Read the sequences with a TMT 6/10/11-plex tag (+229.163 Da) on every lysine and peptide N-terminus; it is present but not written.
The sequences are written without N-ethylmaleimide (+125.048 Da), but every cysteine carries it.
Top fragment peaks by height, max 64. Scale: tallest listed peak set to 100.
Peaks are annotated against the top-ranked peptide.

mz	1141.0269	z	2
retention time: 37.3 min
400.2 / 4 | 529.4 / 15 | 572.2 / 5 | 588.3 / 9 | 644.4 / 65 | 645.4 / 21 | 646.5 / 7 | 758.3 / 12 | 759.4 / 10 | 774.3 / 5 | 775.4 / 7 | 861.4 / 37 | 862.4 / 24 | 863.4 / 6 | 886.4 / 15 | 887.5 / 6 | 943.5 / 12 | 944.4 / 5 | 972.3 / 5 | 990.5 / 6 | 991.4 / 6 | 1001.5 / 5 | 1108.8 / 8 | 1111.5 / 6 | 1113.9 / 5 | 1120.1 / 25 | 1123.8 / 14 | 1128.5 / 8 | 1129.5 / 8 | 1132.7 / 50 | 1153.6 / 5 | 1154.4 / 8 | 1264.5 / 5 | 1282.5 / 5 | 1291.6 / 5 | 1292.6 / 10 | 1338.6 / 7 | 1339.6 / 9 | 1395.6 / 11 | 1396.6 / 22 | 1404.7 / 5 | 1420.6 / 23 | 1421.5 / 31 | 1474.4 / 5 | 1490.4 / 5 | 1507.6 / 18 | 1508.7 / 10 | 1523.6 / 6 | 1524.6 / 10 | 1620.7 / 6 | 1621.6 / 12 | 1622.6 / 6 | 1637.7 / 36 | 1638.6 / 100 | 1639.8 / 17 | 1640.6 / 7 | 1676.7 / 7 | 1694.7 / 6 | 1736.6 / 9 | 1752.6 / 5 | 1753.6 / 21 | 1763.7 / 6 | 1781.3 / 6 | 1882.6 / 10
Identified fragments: 588.3 y4, 774.3 y5, 861.4 y6, 990.5 y7, 1153.6 y8, 1338.6 y10, 1395.6 y11, 1523.6 y12, 1637.7 y13, 400.2 b2, 529.4 b3, 644.4 b4, 758.3 b5, 886.4 b6, 943.5 b7, 1128.5 b9, 1291.6 b10, 1420.6 b11, 1507.6 b12, 1264.5 y9-NH3, 1620.7 y13-NH3, 1111.5 b9-NH3, 1676.7 b13-NH3, 1763.7 b14-NH3, 645.4 b4 iso1, 862.4 y6 iso1, 887.5 b6 iso1, 944.4 b7 iso1, 1508.7 b12 iso1
First choice: GLEDNQGGQYESWSYYR
Conf.: 99%
Lower-ranked matches: -
PTMs: only the fixed ones
Share of listed intensity explained: 46%
Cleavages seen: 11 of 16
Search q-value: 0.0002
Protein's organism: Mus musculus
Precursor neutral mass: 2280.039 Da
Residues the ladder does not order: G1-L2, G8-Q9, S14-R17

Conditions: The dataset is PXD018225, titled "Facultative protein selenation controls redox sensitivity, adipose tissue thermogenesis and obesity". Source species: Mus musculus. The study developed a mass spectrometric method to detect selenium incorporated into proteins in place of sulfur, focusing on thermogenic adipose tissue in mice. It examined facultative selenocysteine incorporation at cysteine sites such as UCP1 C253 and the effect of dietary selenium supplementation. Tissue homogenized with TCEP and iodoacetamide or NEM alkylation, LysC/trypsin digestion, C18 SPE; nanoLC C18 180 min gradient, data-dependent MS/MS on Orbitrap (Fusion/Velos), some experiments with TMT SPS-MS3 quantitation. The peptides result from digestion with trypsin. Acquisition: CID on LTQ Orbitrap Velos. MS2 resolution: low (0.5 m/z tolerance).